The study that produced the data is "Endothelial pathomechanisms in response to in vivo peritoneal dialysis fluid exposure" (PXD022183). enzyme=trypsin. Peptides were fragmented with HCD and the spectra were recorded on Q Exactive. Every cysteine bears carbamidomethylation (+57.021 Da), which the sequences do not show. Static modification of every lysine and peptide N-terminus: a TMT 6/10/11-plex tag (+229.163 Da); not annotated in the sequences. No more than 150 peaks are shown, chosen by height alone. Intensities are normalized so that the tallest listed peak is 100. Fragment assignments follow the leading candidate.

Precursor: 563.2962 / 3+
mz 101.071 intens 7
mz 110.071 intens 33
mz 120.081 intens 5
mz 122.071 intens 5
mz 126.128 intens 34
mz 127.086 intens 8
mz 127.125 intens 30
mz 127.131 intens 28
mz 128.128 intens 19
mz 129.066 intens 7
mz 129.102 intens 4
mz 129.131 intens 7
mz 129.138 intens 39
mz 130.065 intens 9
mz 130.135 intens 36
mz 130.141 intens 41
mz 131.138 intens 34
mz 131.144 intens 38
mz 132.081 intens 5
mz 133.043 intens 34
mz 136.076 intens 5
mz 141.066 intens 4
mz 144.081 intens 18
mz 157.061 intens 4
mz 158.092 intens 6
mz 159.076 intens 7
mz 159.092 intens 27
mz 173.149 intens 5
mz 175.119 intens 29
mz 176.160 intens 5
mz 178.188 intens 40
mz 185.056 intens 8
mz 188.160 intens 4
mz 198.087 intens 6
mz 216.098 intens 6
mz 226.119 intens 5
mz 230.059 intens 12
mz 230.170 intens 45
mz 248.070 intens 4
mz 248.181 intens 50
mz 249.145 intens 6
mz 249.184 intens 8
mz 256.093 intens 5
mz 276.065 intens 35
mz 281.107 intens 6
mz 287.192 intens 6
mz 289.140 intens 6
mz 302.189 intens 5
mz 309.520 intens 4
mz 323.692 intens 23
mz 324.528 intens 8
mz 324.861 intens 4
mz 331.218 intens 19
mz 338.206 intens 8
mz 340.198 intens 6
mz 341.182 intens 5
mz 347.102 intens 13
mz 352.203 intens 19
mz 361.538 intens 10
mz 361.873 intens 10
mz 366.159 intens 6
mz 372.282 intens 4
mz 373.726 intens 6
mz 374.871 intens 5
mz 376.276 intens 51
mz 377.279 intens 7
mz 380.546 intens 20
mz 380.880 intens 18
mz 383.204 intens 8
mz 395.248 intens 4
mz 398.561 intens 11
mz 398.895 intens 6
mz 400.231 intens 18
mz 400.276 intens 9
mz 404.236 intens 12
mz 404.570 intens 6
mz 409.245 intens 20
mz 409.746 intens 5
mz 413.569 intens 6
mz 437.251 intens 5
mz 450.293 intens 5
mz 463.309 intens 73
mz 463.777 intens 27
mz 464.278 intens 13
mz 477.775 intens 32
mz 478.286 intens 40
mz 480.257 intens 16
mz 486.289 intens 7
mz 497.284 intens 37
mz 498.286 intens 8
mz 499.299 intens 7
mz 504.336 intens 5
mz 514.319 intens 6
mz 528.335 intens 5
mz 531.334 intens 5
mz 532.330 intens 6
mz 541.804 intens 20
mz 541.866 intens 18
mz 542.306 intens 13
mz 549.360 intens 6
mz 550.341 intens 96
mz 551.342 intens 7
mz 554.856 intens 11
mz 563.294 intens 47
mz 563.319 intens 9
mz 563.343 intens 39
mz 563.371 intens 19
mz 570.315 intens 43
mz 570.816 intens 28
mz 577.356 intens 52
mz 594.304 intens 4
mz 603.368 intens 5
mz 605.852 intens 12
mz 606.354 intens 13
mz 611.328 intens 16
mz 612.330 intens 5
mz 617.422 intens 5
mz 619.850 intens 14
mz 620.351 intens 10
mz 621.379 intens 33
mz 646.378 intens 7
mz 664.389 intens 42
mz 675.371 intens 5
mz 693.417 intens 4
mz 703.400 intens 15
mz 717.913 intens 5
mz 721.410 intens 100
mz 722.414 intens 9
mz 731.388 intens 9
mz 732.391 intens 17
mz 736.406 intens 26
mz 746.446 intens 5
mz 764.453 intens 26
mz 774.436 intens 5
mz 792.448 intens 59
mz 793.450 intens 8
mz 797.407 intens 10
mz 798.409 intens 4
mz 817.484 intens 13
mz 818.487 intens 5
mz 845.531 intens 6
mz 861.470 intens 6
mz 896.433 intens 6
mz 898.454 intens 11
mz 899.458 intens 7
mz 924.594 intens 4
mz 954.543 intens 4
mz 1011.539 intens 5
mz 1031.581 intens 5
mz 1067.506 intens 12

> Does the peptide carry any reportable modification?
Modifications to report: none.

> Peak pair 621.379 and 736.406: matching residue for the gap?
That is a gap of 115.027, so it matches aspartate (D) (residue mass 115.027).

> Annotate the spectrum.
y1 +K 376.276 | y2 +S 463.309 | y3 +S 550.341 | y4 +A 621.379 | y5 +D 736.406 | y6 +C 896.433 | b1 +T 331.218 | b2 +F 478.286 | b3 +V 577.356 | b4 +S 664.389 | b5 +G 721.410 | b6 +A 792.448 | b8 +CD 1067.506 | y3-H2O 532.330 | y4-H2O 603.368 | y4-H2O 2+ 302.189 | b4-H2O 646.378 | b5-H2O 703.400 | b6-H2O 774.436 | a2 450.293 | a3 549.360 | a5 693.417 | a6 764.453 | precursor 3+ 563.294 | internal SGA-H2O 198.087 | internal SGA 216.098 | internal ACD 347.102 | imm. F 120.081 | imm. C(cam) 133.043 | whole tag 230.170 | tag reporter 126.128 | tag reporter 127.125 | tag reporter 127.131 | tag reporter 128.128 | tag reporter 129.131 | tag reporter 129.138 | tag reporter 130.135 | tag reporter 130.141 | tag reporter 131.138 | tag reporter 131.144 | y1 13C 377.279 | y3 13C 551.342 | b5 13C 722.414 | b6 13C 793.450

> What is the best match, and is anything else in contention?
TFVSGACDASSK (0.99)